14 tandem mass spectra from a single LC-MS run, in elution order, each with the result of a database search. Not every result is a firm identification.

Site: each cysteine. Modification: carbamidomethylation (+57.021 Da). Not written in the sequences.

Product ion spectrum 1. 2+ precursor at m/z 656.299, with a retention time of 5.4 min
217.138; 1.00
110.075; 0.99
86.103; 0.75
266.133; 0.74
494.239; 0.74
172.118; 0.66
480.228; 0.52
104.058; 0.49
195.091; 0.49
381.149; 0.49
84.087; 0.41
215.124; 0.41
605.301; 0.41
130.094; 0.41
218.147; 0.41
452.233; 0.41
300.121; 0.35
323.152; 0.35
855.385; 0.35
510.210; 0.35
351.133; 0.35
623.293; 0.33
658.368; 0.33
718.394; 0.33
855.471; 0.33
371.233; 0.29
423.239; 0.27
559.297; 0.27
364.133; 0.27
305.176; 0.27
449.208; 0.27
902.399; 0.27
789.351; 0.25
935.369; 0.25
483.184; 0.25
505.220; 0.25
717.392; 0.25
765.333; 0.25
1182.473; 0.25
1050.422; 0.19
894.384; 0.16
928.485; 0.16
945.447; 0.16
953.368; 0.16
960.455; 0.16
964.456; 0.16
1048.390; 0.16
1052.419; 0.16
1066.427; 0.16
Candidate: EHEYCLVYAK
Est. probability: 60%
Other candidates: none
Peak assignments:
218.147,y2
351.133,b5-H2O++

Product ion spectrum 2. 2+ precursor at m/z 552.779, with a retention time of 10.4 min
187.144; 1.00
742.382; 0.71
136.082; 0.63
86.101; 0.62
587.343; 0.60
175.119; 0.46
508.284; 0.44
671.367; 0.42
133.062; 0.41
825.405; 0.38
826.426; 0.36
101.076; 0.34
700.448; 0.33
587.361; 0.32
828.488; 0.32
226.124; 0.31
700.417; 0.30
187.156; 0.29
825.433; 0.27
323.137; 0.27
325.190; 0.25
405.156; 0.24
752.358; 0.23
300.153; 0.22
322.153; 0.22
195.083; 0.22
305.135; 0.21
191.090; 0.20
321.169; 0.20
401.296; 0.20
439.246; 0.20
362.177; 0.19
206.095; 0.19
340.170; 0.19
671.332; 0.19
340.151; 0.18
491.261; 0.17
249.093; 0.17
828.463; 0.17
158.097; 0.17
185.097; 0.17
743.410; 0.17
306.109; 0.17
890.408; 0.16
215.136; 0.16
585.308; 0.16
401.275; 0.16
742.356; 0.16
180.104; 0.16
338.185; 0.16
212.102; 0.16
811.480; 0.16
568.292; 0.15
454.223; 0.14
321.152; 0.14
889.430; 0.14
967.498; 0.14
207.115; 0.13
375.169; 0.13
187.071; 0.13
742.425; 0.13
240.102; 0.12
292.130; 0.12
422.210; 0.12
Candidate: unassigned

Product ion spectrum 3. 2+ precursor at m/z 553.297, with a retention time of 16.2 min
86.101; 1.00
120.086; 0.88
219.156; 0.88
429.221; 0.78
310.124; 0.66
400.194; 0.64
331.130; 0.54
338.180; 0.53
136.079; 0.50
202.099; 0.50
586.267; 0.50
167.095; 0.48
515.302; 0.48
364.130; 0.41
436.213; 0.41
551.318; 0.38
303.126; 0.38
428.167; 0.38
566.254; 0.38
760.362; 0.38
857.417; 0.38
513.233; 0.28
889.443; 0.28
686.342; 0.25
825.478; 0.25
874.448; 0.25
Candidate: no peptide assigned

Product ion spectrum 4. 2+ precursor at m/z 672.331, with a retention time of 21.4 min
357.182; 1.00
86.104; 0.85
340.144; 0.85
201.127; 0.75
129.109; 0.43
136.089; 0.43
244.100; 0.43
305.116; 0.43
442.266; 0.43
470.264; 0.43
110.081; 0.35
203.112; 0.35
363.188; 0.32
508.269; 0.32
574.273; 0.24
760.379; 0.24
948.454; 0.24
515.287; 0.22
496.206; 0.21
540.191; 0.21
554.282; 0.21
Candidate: none found

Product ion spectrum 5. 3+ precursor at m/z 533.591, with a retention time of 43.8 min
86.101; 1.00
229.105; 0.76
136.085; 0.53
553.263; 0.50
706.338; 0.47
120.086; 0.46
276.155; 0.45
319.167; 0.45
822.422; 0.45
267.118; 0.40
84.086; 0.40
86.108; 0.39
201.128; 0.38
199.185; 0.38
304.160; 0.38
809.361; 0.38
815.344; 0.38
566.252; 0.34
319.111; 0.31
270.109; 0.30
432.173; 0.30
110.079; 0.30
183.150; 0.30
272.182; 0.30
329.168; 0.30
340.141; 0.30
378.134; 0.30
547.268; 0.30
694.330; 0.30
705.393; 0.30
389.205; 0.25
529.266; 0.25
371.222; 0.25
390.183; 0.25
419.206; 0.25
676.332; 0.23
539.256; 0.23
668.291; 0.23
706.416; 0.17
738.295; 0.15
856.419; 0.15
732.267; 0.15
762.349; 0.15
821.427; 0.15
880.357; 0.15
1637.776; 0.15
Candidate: unidentified

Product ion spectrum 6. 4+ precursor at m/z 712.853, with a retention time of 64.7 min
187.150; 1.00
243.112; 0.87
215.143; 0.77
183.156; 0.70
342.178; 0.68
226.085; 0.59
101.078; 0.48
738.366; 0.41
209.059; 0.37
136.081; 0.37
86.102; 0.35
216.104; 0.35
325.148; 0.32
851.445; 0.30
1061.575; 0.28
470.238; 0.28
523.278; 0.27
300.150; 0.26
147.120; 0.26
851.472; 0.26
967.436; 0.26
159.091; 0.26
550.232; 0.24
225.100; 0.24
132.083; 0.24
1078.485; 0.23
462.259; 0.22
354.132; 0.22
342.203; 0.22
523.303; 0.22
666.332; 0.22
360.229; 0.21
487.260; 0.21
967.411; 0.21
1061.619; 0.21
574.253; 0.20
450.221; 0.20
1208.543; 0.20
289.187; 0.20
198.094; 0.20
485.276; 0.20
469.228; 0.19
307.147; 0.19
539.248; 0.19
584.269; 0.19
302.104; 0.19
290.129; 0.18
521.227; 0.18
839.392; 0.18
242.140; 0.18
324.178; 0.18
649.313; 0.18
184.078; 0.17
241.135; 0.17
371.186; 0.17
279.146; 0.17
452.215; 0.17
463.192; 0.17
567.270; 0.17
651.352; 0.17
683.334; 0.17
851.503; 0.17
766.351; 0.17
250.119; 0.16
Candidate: unidentified

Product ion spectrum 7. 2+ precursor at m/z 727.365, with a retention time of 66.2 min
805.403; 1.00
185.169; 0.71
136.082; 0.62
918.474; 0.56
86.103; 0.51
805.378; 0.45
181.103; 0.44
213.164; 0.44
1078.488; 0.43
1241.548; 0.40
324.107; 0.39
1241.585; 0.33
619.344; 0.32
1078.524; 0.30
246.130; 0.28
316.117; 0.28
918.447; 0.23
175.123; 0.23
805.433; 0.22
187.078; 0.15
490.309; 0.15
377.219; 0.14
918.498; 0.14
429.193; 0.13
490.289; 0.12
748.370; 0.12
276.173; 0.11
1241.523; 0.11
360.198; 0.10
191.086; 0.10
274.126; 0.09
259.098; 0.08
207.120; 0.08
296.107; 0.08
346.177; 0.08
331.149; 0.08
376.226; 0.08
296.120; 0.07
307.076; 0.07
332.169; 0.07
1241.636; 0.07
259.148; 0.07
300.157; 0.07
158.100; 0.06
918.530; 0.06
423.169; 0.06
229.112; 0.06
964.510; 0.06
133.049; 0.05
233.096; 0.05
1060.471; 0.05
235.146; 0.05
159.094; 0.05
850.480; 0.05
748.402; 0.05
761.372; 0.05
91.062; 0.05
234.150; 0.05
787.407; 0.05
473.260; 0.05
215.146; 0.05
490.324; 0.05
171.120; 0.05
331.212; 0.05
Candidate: IVYCIGEELTTR
Est. probability: 99%
Other candidates: none
Bond coverage: 10 of 11
Organism: Helicobacter pylori
Peak assignments:
175.123,y1
276.173,y2
377.219,y3
490.289,y4
619.344,y5
748.370,y6
805.403,y7
918.498,y8
1078.524,y9
1241.585,y10
213.164,b2
376.226,b3
158.100,y1-NH3
259.148,y2-NH3
360.198,y3-NH3
473.260,y4-NH3
787.407,y7-H2O
1060.471,y9-H2O
185.169,a2
300.157,internal IGE
316.117,internal GEE
331.149,internal CIG
423.169,internal VYC

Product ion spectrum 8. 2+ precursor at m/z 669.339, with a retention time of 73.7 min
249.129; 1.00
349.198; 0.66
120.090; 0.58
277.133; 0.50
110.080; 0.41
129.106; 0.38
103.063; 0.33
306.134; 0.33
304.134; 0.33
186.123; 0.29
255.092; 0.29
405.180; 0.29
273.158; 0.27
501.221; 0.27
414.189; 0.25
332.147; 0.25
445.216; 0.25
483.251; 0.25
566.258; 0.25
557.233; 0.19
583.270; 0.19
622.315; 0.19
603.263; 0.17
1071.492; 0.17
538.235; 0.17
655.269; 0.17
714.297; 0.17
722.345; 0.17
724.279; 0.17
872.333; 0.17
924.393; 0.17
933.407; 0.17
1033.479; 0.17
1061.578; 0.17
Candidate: unknown

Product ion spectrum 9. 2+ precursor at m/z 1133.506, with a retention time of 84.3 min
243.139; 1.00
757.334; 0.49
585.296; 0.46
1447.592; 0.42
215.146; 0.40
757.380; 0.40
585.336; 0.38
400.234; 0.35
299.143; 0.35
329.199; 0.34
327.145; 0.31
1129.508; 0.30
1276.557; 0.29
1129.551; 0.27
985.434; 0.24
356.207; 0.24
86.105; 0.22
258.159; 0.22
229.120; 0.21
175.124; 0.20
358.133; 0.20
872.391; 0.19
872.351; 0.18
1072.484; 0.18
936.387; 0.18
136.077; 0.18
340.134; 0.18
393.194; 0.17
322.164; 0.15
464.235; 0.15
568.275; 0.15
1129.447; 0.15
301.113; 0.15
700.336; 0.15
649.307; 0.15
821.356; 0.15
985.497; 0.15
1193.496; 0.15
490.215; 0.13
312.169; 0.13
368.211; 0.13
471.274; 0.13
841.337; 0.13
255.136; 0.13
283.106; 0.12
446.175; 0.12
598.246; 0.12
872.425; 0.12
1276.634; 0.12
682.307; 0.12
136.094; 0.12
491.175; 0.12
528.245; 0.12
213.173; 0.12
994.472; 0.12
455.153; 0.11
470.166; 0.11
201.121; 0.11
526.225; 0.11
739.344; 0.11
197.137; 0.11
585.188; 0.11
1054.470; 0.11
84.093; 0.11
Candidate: LELVDGQGNFGSIDGDNAAAM[Oxidation]R
Est. probability: 90%
Other candidates: none
Bond coverage: 10 of 21
Organism: Helicobacter pylori
Peak assignments:
175.124,y1
322.164,y2
393.194,y3
464.235,y4
649.307,y6
821.356,y8
936.387,y9
1193.496,y12
243.139,b2
356.207,b3
258.159,y2-CH4SO
329.199,y3-CH4SO
400.234,y4-CH4SO
471.274,y5-CH4SO
700.336,y7-CH4SO
872.391,y9-CH4SO
215.146,a2
301.113,internal DGQ
358.133,internal DGQG

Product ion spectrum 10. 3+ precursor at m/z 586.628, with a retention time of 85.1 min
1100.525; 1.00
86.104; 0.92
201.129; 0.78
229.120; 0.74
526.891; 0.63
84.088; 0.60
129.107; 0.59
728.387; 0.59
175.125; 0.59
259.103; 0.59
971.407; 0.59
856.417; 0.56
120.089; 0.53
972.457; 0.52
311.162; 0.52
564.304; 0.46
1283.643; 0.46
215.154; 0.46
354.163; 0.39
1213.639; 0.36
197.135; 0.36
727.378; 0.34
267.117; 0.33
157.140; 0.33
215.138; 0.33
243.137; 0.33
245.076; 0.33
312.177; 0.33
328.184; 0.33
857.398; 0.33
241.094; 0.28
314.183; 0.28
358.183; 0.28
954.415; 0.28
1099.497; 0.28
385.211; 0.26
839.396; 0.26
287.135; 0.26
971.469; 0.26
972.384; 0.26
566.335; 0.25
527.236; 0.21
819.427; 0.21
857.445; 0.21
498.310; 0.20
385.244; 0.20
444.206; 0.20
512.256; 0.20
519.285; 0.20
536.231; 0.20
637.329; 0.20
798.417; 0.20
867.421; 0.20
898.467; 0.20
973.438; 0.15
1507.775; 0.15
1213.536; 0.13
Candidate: no confident match

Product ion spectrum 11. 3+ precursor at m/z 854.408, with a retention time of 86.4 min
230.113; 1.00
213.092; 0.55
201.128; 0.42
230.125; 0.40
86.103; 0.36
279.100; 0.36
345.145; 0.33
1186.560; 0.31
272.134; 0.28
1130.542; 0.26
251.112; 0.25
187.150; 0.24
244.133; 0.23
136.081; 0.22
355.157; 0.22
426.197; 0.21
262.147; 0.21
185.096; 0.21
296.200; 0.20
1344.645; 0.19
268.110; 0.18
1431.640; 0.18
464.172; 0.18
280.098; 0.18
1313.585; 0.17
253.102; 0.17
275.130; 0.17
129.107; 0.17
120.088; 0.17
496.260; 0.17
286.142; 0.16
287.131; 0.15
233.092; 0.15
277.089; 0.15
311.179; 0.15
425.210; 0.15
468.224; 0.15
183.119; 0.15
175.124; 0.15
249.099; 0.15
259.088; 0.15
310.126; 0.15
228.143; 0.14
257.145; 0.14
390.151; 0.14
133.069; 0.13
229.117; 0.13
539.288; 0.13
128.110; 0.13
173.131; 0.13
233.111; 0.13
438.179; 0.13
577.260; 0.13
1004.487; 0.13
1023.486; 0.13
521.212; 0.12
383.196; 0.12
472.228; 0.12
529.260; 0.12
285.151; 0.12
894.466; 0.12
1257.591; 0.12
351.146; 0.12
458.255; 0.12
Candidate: VFPNAMPNCVIFRFCKGNFSR
Est. probability: 85%
Other candidates: none
Bond coverage: 4 of 20
Peak assignments:
175.124,y1
262.147,y2
458.255,b4
1130.542,b10
426.197,y7-NH3++
894.466,y14-NH3++

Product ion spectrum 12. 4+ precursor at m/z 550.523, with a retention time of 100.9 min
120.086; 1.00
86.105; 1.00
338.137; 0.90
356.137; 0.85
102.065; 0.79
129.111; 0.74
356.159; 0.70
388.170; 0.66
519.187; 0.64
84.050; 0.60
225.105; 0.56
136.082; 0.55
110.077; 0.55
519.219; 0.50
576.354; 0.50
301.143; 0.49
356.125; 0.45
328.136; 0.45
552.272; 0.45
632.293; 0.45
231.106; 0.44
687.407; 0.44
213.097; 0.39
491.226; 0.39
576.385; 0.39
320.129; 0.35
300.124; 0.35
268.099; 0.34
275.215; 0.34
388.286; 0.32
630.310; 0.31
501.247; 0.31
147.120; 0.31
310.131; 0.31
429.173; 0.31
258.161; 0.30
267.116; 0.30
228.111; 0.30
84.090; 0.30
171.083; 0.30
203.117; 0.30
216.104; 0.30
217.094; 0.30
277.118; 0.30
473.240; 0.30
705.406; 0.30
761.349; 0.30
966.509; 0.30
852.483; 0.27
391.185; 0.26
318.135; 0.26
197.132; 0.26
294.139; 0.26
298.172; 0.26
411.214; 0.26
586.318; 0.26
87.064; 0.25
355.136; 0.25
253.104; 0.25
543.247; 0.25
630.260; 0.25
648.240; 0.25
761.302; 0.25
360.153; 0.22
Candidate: MSHYIELTEENFESTIKK
Est. probability: 99%
Other candidates: none
Bond coverage: 10 of 17
Organism: Helicobacter pylori
Peak assignments:
275.215,y2
388.286,y3
576.385,y5
705.406,y6
852.483,y7
966.509,y8
356.137,b3
519.187,b4
632.293,b5
761.349,b6
687.407,y6-H2O
338.137,b3-H2O
328.136,a3
300.124,internal EST-H2O
318.135,internal EST
501.247,internal SHYI

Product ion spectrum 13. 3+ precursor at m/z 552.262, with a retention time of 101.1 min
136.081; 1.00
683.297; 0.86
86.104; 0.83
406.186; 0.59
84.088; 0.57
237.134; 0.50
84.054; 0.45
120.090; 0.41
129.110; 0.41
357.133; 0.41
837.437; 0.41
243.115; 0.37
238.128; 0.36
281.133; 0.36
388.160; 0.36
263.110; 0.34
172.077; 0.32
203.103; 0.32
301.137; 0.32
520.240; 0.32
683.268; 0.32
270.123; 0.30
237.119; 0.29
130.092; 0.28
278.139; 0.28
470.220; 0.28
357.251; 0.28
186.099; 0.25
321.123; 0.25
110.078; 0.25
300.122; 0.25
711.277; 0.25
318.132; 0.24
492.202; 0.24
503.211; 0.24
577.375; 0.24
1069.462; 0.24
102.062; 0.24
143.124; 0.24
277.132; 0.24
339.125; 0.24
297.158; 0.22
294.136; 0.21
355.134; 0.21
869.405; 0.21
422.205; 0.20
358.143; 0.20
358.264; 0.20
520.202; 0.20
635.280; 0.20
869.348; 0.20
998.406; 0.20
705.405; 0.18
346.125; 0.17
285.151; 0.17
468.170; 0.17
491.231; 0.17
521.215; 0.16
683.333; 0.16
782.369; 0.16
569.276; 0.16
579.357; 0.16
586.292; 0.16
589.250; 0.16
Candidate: GNAMLVAESVYNACR
Est. probability: 99%
Other candidates: none
Bond coverage: 9 of 14
Peak assignments:
406.186,y3
520.240,y4
683.297,y5
782.369,y6
869.405,y7
998.406,y8
1069.462,y9
172.077,b2
243.115,b3
586.292,b6
318.132,y2-NH3
503.211,y4-NH3
491.231,y8-NH3++
357.133,b4-NH3
470.220,b5-NH3
569.276,b6-NH3
346.125,internal NAC
358.143,b4-NH3 isotope

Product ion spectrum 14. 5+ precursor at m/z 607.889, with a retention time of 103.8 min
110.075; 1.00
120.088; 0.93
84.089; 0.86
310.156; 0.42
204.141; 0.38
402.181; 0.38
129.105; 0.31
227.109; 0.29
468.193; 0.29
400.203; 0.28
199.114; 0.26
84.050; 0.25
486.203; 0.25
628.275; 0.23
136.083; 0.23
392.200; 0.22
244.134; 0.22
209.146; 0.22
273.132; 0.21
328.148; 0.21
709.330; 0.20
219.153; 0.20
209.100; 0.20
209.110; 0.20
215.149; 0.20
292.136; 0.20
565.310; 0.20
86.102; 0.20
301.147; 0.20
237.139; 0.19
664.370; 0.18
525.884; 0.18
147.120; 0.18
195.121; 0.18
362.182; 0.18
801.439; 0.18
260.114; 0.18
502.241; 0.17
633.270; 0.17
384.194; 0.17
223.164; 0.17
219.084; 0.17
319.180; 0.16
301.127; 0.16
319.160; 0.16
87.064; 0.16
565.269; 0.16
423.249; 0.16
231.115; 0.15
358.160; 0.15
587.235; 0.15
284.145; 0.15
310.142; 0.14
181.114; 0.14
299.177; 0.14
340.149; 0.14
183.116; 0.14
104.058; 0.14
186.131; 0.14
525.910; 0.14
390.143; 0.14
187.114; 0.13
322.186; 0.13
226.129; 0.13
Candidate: KDMQFNDTTAHIEVNPETYHVFVDGK
Est. probability: 90%
Other candidates: none
Bond coverage: 9 of 25
Organism: Helicobacter pylori
Peak assignments:
147.120,y1
204.141,y2
319.160,y3
565.310,y5
664.370,y6
801.439,y7
322.186,y8+++
502.241,y13+++
244.134,b2
129.105,y1-H2O
186.131,y2-H2O
187.114,y2-NH3
301.147,y3-H2O
400.203,y4-H2O
392.200,y7-H2O++
226.129,b2-H2O
227.109,b2-NH3
358.160,b3-NH3
486.203,b4-NH3
633.270,b5-NH3
310.156,internal TAH
362.182,internal FVD
402.181,internal TYH
423.249,internal TAHI
628.275,internal PETYH
110.075,imm. H

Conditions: The sample: organism: Helicobacter pylori. Digestion: trypsin.